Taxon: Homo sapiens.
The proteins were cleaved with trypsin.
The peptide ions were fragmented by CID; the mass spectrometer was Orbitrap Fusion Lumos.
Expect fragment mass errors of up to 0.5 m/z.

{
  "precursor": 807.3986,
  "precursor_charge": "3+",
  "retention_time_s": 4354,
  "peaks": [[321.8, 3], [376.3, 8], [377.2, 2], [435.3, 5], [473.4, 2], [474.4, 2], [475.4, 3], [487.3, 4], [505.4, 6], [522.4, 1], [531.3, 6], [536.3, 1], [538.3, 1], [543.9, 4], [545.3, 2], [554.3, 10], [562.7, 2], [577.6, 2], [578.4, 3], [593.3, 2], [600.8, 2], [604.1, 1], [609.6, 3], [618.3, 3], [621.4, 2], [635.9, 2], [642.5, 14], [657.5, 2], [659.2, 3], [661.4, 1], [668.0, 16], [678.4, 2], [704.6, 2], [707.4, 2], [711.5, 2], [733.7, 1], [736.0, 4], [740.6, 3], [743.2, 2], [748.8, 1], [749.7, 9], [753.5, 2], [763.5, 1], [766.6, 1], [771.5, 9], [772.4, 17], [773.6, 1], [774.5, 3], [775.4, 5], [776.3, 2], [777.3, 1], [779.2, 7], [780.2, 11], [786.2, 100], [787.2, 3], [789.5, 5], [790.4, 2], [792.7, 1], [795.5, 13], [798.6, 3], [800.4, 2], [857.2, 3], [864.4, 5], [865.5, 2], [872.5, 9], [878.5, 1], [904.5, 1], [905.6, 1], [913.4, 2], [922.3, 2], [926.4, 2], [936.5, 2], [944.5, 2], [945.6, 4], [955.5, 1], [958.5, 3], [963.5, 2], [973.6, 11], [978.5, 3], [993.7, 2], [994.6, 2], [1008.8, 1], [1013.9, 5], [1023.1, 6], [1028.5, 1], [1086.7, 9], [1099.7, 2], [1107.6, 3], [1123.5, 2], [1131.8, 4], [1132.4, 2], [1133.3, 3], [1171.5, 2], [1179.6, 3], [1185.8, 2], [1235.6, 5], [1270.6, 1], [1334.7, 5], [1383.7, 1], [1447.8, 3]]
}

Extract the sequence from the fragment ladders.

Precursor m/z = 807.3986, charge = 3+, neutral mass = 2419.174 Da.

With water plus a proton (19.018) as the starting point, the y ladder from the C-terminus reads:
y1 376.3: +357.3 = K(+229.16)
y2 505.4: +129.1 = E
y3 642.5: +137.1 = H
y4 771.5: +129.0 = E
y5 872.5: +101.0 = T
y6 973.6: +101.1 = T
y7 1086.7: +113.1 = L/I
y8 1185.8: +99.1 = V
Remaining mass between the last y ion and MH+: 1234.4 = an unassigned stretch

b ladder as read from the N-terminus, with a proton (1.007) as the base:
b2 531.3: +530.3 = maybe D + W, after taking off the terminal +229.16; order not shown
b? 864.4: +333.1 = maybe F + W, or M(+15.99) + W; order not shown
b? 978.5: +114.1 = N
b? 1107.6: +129.1 = E
b? 1235.6: +128.0 = Q
b? 1334.7: +99.1 = V
b? 1447.8: +113.1 = L/I

Putting the steps together: <530.3><333.1>NEQVLTTEHEK[TMT6plex]. This is not a full sequence. L is written for L/I.

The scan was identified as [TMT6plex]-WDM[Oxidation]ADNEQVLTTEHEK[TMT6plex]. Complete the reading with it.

530.3: [TMT6plex]-WD, 530.269 by calculation
333.1: M[Oxidation]AD, 333.099 by calculation
Whole peptide: calculated 2419.173 Da, measured 2419.174.

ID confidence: confident, 99%
Marked peaks:
321.8 → y3²⁺
376.3 → y1
377.2 → y1 isotope
505.4 → y2
531.3 → b2
543.9 → y7²⁺
554.3 → b7²⁺
593.3 → y8²⁺
618.3 → b8²⁺
642.5 → y3
668.0 → b9²⁺
771.5 → y4
779.2 → y11²⁺
864.4 → b5
865.5 → b5 isotope
872.5 → y5
945.6 → y14²⁺
958.5 → b14²⁺
973.6 → y6
978.5 → b6
1023.1 → b15²⁺
1086.7 → y7
1107.6 → b7
1185.8 → y8
1235.6 → b8
1334.7 → b9
1447.8 → b10